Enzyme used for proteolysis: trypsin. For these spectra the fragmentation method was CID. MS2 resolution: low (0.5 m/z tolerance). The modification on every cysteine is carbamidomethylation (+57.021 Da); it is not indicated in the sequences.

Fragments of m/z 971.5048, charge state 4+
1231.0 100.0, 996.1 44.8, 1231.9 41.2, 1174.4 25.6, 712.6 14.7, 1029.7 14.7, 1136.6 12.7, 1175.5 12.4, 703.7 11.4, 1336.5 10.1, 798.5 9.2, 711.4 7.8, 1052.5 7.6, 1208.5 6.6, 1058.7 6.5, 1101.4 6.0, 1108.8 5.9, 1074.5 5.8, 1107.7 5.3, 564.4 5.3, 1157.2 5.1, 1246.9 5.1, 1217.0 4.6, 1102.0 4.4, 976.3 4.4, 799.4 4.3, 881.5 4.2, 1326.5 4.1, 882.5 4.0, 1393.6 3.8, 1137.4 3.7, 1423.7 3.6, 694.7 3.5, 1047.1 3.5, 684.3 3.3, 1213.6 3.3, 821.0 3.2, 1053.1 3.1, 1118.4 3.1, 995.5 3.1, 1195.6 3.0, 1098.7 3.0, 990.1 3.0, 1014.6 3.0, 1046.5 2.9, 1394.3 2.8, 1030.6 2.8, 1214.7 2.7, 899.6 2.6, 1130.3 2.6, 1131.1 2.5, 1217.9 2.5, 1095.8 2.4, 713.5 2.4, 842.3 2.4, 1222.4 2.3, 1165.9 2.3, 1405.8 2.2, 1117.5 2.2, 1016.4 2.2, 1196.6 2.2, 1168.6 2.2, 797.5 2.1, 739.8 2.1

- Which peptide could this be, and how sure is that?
  ALNVSIDEFHDLVNQVRPVSLLPIDQATSFSNTDK - very strong

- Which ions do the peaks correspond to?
  y5 (564.4) | y6 (711.4) | y7 (798.5) | y8 (899.6) | y11 (1213.6) | y13 (1423.7) | y13++ (712.6) | b17++ (976.3) | b22++ (1231.0) | b28+++ (1029.7) | b31+++ (1136.6) | b21++ or b32+++ (1174.4) | y7 isotope (799.4) | y11 isotope (1214.7)

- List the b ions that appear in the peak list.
  b17, b22, b28 and b31.

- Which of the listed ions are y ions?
  y5, y6, y7, y8, y11 and y13.